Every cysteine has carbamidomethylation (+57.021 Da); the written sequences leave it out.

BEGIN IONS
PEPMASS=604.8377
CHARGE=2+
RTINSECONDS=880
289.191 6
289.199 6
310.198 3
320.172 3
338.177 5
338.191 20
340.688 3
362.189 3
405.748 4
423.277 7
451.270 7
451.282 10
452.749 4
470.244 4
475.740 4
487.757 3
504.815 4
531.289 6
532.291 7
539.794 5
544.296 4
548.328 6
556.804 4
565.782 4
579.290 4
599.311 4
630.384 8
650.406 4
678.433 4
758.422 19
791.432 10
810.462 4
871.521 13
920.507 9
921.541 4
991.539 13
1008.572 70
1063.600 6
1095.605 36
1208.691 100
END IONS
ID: ISHIQVNQAAK (very strong)
Chemical formula: C52H89N17O16 | Mass error: -5.4 ppm | Neutral mass: 1207.661 Da | Termini: one end was not made by the enzyme | Order taken from the database: Q5-V6, N7-Q8, A10-K11
What each peak is: prec at 1208.691 | y9 at 1008.572 | y10 at 1095.605 | y7 at 758.422 | b9 at 991.539 | y8 at 871.521 | b8 at 920.507 | b4 at 451.270 | a4 at 423.277 | y3 at 289.191 | y5 at 531.289 | b3 at 338.177 | y10-NH3²⁺ at 539.794 | b9-NH3²⁺ at 487.757 | b3-H2O at 320.172

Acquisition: The sample was taken from Arabidopsis thaliana. Experimental condition: material: seedlings; time: 10 days; extract: anti-GFP immunoprecipitation. Digestion enzyme: trypsin. Acquired on timsTOF Pro with CID.